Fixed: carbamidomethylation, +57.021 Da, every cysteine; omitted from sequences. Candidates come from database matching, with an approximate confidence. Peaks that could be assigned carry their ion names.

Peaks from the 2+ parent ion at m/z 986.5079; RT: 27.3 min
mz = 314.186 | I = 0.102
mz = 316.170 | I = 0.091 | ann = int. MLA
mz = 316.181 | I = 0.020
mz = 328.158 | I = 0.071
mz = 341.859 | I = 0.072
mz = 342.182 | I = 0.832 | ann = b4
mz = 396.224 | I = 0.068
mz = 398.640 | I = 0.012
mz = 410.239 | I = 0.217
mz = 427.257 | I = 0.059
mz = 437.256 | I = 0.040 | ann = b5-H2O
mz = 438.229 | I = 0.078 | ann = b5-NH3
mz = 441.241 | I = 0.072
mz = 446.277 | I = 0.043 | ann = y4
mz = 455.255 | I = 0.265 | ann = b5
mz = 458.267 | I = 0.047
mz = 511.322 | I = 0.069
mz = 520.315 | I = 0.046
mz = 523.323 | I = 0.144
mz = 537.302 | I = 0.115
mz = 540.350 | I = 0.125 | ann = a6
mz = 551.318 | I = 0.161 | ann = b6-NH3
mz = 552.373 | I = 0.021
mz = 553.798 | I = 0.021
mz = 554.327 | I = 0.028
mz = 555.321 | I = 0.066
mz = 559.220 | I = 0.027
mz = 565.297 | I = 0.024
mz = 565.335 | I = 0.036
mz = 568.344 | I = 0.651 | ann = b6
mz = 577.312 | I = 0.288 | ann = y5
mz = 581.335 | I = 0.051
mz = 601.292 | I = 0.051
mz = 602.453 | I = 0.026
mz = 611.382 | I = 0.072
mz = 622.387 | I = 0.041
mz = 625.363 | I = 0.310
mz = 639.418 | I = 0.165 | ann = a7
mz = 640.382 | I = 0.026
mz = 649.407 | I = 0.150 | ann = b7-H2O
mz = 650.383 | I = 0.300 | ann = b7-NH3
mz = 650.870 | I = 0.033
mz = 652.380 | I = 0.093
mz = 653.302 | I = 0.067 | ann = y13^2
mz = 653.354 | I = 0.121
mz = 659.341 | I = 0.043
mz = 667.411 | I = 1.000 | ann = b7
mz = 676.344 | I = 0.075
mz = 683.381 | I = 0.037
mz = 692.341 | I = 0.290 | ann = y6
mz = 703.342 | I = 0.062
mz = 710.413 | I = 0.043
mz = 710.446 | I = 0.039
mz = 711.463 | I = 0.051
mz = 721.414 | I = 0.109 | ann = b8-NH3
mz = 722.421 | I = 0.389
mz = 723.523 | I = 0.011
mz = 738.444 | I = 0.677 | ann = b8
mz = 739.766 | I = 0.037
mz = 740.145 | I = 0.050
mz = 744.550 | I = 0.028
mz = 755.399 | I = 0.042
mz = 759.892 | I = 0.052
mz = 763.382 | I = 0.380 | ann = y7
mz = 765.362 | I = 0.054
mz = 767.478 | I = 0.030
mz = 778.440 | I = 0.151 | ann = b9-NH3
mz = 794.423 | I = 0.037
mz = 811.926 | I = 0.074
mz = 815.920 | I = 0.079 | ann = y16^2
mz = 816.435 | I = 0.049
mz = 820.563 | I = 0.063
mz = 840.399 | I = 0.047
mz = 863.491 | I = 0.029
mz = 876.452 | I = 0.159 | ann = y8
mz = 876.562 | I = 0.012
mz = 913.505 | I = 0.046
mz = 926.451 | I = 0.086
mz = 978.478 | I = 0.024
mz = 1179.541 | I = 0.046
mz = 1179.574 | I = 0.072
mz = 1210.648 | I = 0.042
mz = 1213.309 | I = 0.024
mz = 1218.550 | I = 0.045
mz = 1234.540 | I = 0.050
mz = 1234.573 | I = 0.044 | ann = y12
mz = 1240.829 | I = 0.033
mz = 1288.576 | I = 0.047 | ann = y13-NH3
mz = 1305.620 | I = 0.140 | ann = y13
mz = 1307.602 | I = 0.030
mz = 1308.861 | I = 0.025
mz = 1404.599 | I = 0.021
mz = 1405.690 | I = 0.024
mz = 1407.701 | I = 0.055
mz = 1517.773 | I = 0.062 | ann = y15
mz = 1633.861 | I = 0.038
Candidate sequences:
1) GGNIILVAGDDAIADMLASR	99%
Formula: C83H142N24O29S; Precursor error: -4.2 ppm; Bonds covered: 10 of 19; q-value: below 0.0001; From protein: ROK family protein (Amuc_0590, B2UPF0); Protein positions: 83-102; Protein's organism: Akkermansia muciniphila; Precursor neutral mass: 1971.001 Da; Order not fixed by the main ion series: G1-I4, G9-A12, L17-R20

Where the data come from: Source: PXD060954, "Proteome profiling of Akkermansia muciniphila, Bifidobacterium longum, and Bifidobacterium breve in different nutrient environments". Species of origin: Akkermansia muciniphila ATCC BAA-835. Conditions of this sample: strain: ATCC BAA-835; treatment: monoculture; medium: BHI base medium; material: cell pellet; time: 24 h. Protease for the digest: trypsin. Instrument for these spectra: timsTOF Pro.